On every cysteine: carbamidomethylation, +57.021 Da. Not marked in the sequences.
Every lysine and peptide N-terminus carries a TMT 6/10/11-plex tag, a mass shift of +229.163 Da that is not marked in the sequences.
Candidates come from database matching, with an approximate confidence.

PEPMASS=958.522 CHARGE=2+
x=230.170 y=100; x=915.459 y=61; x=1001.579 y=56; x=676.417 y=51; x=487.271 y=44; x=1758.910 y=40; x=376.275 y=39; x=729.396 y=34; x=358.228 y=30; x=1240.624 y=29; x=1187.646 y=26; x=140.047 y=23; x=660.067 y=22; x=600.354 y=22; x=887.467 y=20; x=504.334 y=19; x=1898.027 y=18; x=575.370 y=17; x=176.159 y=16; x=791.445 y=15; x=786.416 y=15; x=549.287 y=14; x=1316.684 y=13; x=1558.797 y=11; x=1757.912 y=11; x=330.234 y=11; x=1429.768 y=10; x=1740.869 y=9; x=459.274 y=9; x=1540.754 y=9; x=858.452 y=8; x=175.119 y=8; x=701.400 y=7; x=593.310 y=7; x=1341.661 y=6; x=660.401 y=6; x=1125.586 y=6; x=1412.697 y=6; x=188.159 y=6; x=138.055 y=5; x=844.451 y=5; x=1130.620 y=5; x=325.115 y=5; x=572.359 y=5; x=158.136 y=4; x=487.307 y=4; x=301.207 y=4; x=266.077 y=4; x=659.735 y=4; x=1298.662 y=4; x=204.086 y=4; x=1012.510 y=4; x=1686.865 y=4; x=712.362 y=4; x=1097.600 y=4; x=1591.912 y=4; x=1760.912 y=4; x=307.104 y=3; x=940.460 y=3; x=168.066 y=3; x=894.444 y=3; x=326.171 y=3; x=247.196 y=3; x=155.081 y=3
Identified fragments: 376.275 [y1 +K] | 504.334 [y2 +Q] | 575.370 [y3 +A] | 676.417 [y4 +T] | 791.445 [y5 +D] | 1001.579 [y7 +PL] | 1130.620 [y8 +E] | 1187.646 [y9 +G] | 1316.684 [y10 +E] | 1429.768 [y11 +L] | 1558.797 [y12 +E] | 358.228 [b1 +Q] | 487.271 [b2 +E] | 600.354 [b3 +L] | 729.396 [b4 +E] | 786.416 [b5 +G] | 915.459 [b6 +E] | 1012.510 [b7 +P] | 1125.586 [b8 +L] | 1240.624 [b9 +D] | 1341.661 [b10 +T] | 1412.697 [b11 +A] | 1540.754 [b12 +Q] | 487.307 [y2-NH3] | 1298.662 [y10-H2O] | 712.362 [b4-NH3] | 330.234 [a1] | 459.274 [a2] | 572.359 [a3] | 701.400 [a4] | 887.467 [a6] | 1097.600 [a8] | 326.171 [internal PLD] | 230.170 [tag ion]
Best hit: QELEGEPLDTAQK - 99%
PTMs: only the fixed ones
Elemental formula: C77[13C]8H140N18[15N]2O29
Calculated monoisotopic mass: 1915.0304 Da
Explained intensity: 73%
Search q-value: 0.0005
Observed mass: 1915.029 Da
Stretches of unproven order: none

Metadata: Organism of origin: Nematostella vectensis. Conditions of this sample: material: decellularized mesoglea (extracellular matrix). The digesting enzyme was trypsin. The spectra were recorded on Q Exactive.